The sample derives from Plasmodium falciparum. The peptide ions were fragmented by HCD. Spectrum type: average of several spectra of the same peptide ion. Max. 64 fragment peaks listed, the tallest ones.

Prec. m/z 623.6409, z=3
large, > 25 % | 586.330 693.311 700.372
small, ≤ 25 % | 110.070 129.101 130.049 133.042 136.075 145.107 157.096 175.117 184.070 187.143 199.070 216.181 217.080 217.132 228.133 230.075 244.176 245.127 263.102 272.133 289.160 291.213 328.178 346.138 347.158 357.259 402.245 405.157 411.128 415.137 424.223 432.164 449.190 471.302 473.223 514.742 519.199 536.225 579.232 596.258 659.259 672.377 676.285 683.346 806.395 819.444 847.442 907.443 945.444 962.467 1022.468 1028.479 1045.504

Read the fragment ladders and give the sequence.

For precursor m/z 623.6409 and charge 3+: neutral mass 1867.901 Da.

Starting from water plus a proton (19.018), the y series reads from the C-terminus:
y1 175.117: +156.099 = R
y2 289.160: +114.043 = N
y? 449.190: +160.030 = perhaps C + G (order unknown)
y? 596.258: +147.068 = F
y? 693.311: +97.053 = P
y? 806.395: +113.084 = L/I
y? 907.443: +101.048 = T
y? 1022.468: +115.025 = D
Difference between MH+ and the last y ion: 846.44 = an unresolved gap

b ladder as read from the N-terminus, with a proton (1.007) as the base:
b1 244.176: +243.169 = V with the terminal +144.10
b2 357.259: +113.083 = L/I
b3 471.302: +114.043 = N
b4 586.330: +115.028 = D
b5 700.372: +114.042 = N
b6 847.442: +147.070 = F
b7 962.467: +115.025 = D

These singly charged ions give only part of the sequence: [+144.1021]-VLNDNFDTLPF(160.030 Da)NR. I and L are not distinguished.

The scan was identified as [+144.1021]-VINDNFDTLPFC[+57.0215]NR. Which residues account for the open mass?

160.030: C[+57.0215], 160.031 by calculation
The whole peptide comes to 1867.901 Da, against 1867.901 measured.

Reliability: very high
Peak identities: 133.042 (imm(C(cam))); 145.107 (cleaved tag); 175.117 (y1); 199.070 (internal DT-H2O); 216.181 (a1); 217.080 (internal DT); 217.132 (internal PF-CO); 228.133 (internal IN); 230.075 (internal ND); 244.176 (b1); 245.127 (internal PF); 263.102 (internal FD); 272.133 (y2-NH3); 289.160 (y2); 347.158 (y5^2); 357.259 (b2); 405.157 (internal PFC[+57.0215]); 432.164 (y3-NH3); 449.190 (y3); 471.302 (b3); 519.199 (internal PFC[+57.0215]N); 579.232 (y4-NH3); 586.330 (b4); 596.258 (y4); 672.377 (a5); 676.285 (y5-NH3); 683.346 (b5-NH3); 693.311 (y5); 700.372 (b5); 806.395 (y6); 819.444 (a6); 847.442 (b6); 907.443 (y7); 945.444 (b7-NH3); 962.467 (b7); 1022.468 (y8); 1045.504 (b8-H2O)